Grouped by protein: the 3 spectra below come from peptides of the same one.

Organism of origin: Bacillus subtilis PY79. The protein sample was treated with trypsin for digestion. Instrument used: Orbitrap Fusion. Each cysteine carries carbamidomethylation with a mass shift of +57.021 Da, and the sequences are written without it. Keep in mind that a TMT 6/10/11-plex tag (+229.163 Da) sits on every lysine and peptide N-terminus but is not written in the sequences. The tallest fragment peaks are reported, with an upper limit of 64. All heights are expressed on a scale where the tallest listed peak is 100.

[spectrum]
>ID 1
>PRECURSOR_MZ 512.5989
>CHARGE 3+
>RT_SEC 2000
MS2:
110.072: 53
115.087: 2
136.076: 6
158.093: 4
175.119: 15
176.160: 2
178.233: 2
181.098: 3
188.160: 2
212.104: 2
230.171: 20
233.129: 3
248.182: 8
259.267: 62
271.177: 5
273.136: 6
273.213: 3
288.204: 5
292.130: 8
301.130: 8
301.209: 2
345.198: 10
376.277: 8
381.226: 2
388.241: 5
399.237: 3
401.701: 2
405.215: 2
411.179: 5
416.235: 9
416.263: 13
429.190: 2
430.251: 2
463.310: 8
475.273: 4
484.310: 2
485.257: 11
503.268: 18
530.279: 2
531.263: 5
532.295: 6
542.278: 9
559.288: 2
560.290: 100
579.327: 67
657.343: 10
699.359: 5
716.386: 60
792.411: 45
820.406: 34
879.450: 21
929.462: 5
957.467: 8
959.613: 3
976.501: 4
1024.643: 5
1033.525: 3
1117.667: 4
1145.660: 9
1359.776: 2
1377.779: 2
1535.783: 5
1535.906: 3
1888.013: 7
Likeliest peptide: DASGPYHYQLR
Confidence in the match: confident, 99%
Peak labels:
* 175.119 = y1
* 288.204 = y2
* 416.263 = y3
* 579.327 = y4
* 716.386 = y5
* 879.450 = y6
* 976.501 = y7
* 1033.525 = y8
* 345.198 = b1
* 416.235 = b2
* 503.268 = b3
* 560.290 = b4
* 657.343 = b5
* 820.406 = b6
* 957.467 = b7
* 158.093 = y1-NH3
* 271.177 = y2-NH3
* 399.237 = y3-NH3
* 699.359 = y5-NH3
* 485.257 = b3-H2O
* 542.278 = b4-H2O
* 388.241 = a2
* 475.273 = a3
* 532.295 = a4
* 792.411 = a6
* 1535.783 = precursor
* 273.136 = internal YH-CO
* 292.130 = internal YQ
* 301.130 = internal YH
* 405.215 = internal YQL
* 429.190 = internal HYQ
* 110.072 = immonium H
* 136.076 = immonium Y
* 230.171 = whole tag

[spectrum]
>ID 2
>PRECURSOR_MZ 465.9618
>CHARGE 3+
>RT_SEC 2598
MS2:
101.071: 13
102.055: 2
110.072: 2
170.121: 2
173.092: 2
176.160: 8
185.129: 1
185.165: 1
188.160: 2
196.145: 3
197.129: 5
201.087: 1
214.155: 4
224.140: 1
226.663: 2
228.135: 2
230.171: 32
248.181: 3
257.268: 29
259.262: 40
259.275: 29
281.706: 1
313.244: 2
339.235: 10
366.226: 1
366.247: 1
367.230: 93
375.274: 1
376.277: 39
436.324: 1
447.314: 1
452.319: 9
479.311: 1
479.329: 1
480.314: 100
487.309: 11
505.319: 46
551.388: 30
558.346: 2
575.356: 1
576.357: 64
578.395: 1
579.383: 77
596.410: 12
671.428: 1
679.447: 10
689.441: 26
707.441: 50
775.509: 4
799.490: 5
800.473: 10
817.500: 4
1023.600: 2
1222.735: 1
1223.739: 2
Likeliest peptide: HLVQLAEK
Confidence in the match: confident, 99%
Peak labels:
* 376.277 = y1
* 505.319 = y2
* 576.357 = y3
* 689.441 = y4
* 817.500 = y5
* 367.230 = b1
* 480.314 = b2
* 579.383 = b3
* 707.441 = b4
* 487.309 = y2-H2O
* 558.346 = y3-H2O
* 671.428 = y4-H2O
* 799.490 = y5-H2O
* 800.473 = y5-NH3
* 339.235 = a1
* 452.319 = a2
* 551.388 = a3
* 679.447 = a4
* 173.092 = internal AE-CO
* 185.129 = internal LA
* 201.087 = internal AE
* 228.135 = internal VQ
* 101.071 = immonium Q
* 102.055 = immonium E
* 110.072 = immonium H
* 230.171 = whole tag

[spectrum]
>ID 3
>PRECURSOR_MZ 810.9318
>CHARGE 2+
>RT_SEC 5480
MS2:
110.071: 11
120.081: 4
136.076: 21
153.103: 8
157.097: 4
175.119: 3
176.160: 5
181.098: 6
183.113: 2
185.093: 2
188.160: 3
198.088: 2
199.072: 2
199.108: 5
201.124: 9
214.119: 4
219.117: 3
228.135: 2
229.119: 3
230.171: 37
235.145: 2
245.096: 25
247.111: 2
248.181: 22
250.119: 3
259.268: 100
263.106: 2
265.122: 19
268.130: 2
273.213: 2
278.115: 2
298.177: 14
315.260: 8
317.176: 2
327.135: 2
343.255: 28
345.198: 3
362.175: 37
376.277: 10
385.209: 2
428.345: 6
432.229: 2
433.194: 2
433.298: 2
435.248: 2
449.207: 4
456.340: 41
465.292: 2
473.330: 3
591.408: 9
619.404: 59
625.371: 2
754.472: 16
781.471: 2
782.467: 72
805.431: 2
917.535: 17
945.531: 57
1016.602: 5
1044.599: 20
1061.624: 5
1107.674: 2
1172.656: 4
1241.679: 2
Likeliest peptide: LLYYYVQSPM[Oxidation]V
Confidence in the match: confident, 99%
Peak labels:
* 265.122 = y2
* 362.175 = y3
* 449.207 = y4
* 343.255 = b1
* 456.340 = b2
* 619.404 = b3
* 782.467 = b4
* 945.531 = b5
* 1044.599 = b6
* 1172.656 = b7
* 201.124 = y2-CH4SO
* 247.111 = y2-H2O
* 298.177 = y3-CH4SO
* 385.209 = y4-CH4SO
* 1241.679 = b8-H2O
* 315.260 = a1
* 428.345 = a2
* 591.408 = a3
* 754.472 = a4
* 917.535 = a5
* 1016.602 = a6
* 157.097 = internal SP-CO
* 185.093 = internal SP
* 228.135 = internal VQ
* 245.096 = internal PM[Oxidation]
* 327.135 = internal YY
* 136.076 = immonium Y
* 230.171 = whole tag

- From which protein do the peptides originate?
  Putative aminopeptidase YhfE (yhfE, O07603).

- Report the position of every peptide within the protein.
  DASGPYHYQLR (261-271), HLVQLAEK (273-280), LLYYYVQSPMV (336-346).

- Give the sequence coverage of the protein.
  30 of its 346 residues (9%).